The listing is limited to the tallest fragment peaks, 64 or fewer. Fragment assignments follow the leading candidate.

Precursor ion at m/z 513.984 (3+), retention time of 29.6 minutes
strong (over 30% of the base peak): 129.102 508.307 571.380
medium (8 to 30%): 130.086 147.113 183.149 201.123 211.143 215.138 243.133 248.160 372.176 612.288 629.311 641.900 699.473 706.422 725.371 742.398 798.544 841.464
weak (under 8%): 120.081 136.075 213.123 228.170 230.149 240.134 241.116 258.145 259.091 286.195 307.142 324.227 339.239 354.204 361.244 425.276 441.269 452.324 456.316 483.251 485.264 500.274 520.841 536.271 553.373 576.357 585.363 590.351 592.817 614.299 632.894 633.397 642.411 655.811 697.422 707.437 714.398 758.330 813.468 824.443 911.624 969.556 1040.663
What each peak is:
ion	m/z
y1 +K	147.113
y2 +T	248.160
y3 +I	361.244
y5 +PI	571.380
y5(2+)	286.195
y6 +K	699.473
y7 +V	798.544
y8 +I	911.624
y8(2+)	456.316
y9 +E	1040.663
y9(2+)	520.841
y10(2+) +E	585.363
y11(2+) +L	641.900
y12(2+) +E	706.422
b2 +KE	258.145
b4 +LE	500.274
b5 +E	629.311
b6 +I	742.398
b7 +V	841.464
b8 +K	969.556
b10(2+) +PI	590.351
b12(2+) +IT	697.422
y1-18	129.102
y1-17	130.086
y5-18	553.373
y10-18(2+)	576.357
y11-18(2+)	632.894
b2-18	240.134
b2-17	241.116
b3-17	354.204
b5-17	612.288
b6-17	725.371
b7-17	824.443
a2	230.149
a6	714.398
a7	813.468
prec-17(3+)	508.307
int PI-28	183.149
int PI	211.143
int IT	215.138
int VK	228.170
int EL	243.133
int EE	259.091
int PII	324.227
int KPI	339.239
int ELE	372.176
int PIIT	425.276
int KPII	452.324
y11-18(2+) iso1	633.397
Interpretation: KELEEIVKPIITK
Probability: 99%
Elemental formula: C71H126N16O21
Calculated mass: 1538.9283 Da
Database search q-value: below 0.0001
Protein match: Endoplasmic reticulum chaperone BIP (NEZAVI_LOCUS11032, A0A9P0HHD9)
Position in protein: 619-631
Organism: Nezara viridula
Observed mass: 1538.930 Da

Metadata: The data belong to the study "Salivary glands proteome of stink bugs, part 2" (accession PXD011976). The sample under study is from Nezara viridula. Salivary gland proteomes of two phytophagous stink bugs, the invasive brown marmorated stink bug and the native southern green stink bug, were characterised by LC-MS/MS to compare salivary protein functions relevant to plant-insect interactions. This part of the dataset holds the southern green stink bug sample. Sample details: material: salivary glands; sex and stage: mature female; extract: soluble protein extract, trypsin digest. Digestion was done with trypsin. For these measurements the instrument was Q Exactive Plus.